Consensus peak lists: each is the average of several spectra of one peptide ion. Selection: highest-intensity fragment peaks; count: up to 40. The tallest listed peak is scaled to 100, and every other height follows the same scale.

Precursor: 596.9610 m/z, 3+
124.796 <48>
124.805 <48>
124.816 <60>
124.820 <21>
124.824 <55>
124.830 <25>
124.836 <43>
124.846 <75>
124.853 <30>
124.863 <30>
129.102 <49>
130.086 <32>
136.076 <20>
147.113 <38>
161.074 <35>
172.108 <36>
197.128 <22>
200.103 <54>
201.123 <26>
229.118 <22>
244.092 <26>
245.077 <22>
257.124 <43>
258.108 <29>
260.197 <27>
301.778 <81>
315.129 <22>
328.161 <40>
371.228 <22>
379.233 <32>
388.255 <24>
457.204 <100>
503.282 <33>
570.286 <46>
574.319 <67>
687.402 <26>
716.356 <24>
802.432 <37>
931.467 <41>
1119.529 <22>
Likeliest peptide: [Carboxymethyl]-AAGAELVGMEDLADQIK, probability 99%
Formula: C75H125N19O29S; Calculated mass: 1787.8611 Da; Share of listed intensity explained: 34%; Cleavages seen: 10 of 16; From protein: Large ribosomal subunit protein uL1 (rplA, P0A7L0); Residues the ladder does not order: A1-G3, A4-V7, G8-M9
Assignments: 129.102 -> y1-H2O, 130.086 -> y1-NH3, 147.113 -> y1, 200.103 -> int(AGA), 258.108 -> b3, 260.197 -> y2, 315.129 -> int(ADQ), 371.228 -> y3-NH3, 388.255 -> y3, 503.282 -> y4, 574.319 -> y5, 687.402 -> y6, 802.432 -> y7, 931.467 -> y8, 1119.529 -> y10

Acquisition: The sample originates from Escherichia coli. Fragmentation by HCD.